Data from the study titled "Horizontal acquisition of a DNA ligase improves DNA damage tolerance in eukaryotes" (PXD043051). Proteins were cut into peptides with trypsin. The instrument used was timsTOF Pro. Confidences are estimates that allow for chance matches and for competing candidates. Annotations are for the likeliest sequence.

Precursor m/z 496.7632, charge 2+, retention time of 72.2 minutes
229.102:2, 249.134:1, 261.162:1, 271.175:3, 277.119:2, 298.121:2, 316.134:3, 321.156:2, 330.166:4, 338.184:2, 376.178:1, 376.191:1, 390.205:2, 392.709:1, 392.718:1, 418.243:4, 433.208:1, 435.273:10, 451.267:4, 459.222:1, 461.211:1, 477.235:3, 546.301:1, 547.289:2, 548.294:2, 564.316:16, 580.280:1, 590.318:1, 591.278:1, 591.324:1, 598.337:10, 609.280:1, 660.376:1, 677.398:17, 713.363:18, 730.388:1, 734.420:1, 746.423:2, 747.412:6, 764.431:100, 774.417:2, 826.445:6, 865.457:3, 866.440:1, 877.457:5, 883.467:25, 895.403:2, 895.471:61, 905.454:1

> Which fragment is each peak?
y3+ (435.273) | y4+ (564.316) | y5+ (677.398) | y6+ (764.431) | y7+ (895.471) | b2+ (229.102) | b3+ (316.134) | y2-NH3+ (271.175) | y3-NH3+ (418.243) | y4-H2O+ (546.301) | y4-NH3+ (547.289) | y5-NH3+ (660.376) | y6-H2O+ (746.423) | y6-NH3+ (747.412) | y7-H2O+ (877.457) | b3-H2O+ (298.121) | int(FI) (261.162) | int(EF) (277.119) | int(SLE) (330.166) | int(LEF) (390.205) | int(MSLE) (461.211) | int(SLEF) (477.235)

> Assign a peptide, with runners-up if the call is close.
PMSLEFIR [99%]

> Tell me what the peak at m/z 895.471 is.
The ion y7+ accounts for m/z 895.471: the last 7 residues (MSLEFIR), charge 1+.

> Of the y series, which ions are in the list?
y3, y4, y5, y6 and y7.

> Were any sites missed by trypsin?
No missed sites.